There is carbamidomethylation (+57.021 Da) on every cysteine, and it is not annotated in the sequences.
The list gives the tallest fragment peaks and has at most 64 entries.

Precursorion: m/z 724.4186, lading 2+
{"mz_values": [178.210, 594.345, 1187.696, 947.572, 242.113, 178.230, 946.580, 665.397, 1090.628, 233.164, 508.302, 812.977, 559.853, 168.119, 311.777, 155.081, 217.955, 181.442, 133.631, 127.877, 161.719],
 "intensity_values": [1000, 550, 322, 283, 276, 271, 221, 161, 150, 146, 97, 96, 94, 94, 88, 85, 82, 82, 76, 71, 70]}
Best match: LFPGSPAIYK(gg)LK
Estimated confidence: 75%
Not ruled out: LFPGSPAIYKLK(gg) 15%
Annotation, taking the likeliest candidate:
- 233.164: a2
- 242.113: internal PGS
- 508.302: y8-H2O²⁺
- 594.345: y10²⁺
- 665.397: y4
- 946.580: y7
- 1090.628: y9
- 1187.696: y10

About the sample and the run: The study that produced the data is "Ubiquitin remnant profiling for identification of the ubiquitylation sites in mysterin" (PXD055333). The sample originates from Homo sapiens. The sample: strain: HEK293T; material: cells; genotype: mysterin wild type overexpression; extract: K-ε-GG ubiquitin remnant peptide enrichment. Cleaved with trypsin. Instrument and fragmentation method: Orbitrap Fusion Lumos, HCD.